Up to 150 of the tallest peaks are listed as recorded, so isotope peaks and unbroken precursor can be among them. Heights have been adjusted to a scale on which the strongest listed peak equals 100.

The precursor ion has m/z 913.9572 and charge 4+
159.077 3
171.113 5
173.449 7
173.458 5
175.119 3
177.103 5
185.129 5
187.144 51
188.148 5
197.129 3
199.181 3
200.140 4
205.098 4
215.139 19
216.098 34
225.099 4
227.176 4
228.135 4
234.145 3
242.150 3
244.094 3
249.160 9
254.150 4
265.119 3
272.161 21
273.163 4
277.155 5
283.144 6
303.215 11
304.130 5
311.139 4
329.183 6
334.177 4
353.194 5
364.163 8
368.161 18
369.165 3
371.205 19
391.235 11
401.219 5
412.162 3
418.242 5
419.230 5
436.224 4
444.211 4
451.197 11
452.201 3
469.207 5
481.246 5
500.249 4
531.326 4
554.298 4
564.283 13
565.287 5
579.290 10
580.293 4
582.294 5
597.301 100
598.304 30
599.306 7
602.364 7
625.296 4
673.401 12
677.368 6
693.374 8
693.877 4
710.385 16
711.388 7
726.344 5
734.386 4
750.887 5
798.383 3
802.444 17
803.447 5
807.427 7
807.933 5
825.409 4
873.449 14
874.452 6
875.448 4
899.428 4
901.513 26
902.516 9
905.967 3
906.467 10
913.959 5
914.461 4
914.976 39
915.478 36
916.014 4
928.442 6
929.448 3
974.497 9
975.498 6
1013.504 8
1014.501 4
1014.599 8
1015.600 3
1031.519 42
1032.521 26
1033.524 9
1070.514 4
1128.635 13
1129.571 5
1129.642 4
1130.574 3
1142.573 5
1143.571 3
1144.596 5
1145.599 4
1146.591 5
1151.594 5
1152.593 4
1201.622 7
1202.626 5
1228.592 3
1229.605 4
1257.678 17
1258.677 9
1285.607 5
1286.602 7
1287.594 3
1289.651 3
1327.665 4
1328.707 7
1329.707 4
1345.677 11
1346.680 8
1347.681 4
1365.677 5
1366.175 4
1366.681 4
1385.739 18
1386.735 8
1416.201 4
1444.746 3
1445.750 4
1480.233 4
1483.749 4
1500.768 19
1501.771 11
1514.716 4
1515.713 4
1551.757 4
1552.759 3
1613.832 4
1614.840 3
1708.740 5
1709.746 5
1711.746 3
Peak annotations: 159.077: int. TG, 171.113: int. IG, 177.103: y3-H2O(2+), 187.144: a2, 188.148: a2 isotope, 197.129: b2-H2O, 205.098: int. GF, 215.139: b2, 216.098: int. TGG, 225.099: int. HS, 228.135: int. GIG, 234.145: y2, 242.150: int. LGA, 249.160: int. YL-CO, 254.150: b3-H2O, 265.119: int. TY, 272.161: b3, 273.163: b3 isotope, 277.155: int. YL, 283.144: int. FY-CO, 311.139: int. FY, 329.183: int. GIGT, 334.177: int. YLG, 353.194: y3-H2O, 364.163: int. PEH, 368.161: int. GFY, 369.165: int. GFY isotope, 371.205: y3, 391.235: a4, 419.230: b4, 451.197: int. PEHS, 452.201: int. PEHS isotope, 481.246: int. IGFY, 500.249: y4, 554.298: a5, 564.283: b5-H2O, 565.287: b5-H2O isotope, 579.290: y5-H2O, 580.293: y5-H2O isotope, 582.294: b5, 597.301: y5, 598.304: y5 isotope, 599.306: y5 2nd isotope, 677.368: b6-H2O, 710.385: y6, 711.388: y6 isotope, 734.386: b7-H2O, 873.449: y7, 874.452: y7 isotope, 875.448: y7 2nd isotope, 906.467: b9-H2O, 913.959: p(4+), 974.497: y8, 975.498: y8 isotope, 1013.504: y9-H2O, 1014.501: y9-H2O isotope, 1031.519: y9, 1032.521: y9 isotope, 1033.524: y9 2nd isotope, 1144.596: y10, 1145.599: y10 isotope, 1201.622: y11, 1202.626: y11 isotope, 1327.665: y13-H2O, 1345.677: y13, 1346.680: y13 isotope, 1347.681: y13 2nd isotope, 1444.746: y14, 1445.750: y14 isotope, 1483.749: b16
Candidate: TIGFYLGATGGTGSTVTHTGTIDVGSGIGTYIPEHSK
Probability: 90%
Modified residues: none
Molecular formula: C161H250N42O55
Calculated mass: 3651.8057 Da
Precursor error: -1.6 ppm
Share of listed intensity explained: 57%
Bond coverage: 17 of 36
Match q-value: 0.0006
Species: Fusobacterium nucleatum
Observed mass: 3651.800 Da

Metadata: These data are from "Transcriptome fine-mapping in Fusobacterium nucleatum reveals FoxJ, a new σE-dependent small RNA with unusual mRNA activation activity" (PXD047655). organism=Fusobacterium nucleatum subsp. nucleatum ATCC 23726. Experimental condition: strain: ATCC 23726; material: cells; genome: NZ_CP028109.1. The sample was digested using trypsin. MS/MS on Orbitrap Fusion, fragmentation by HCD.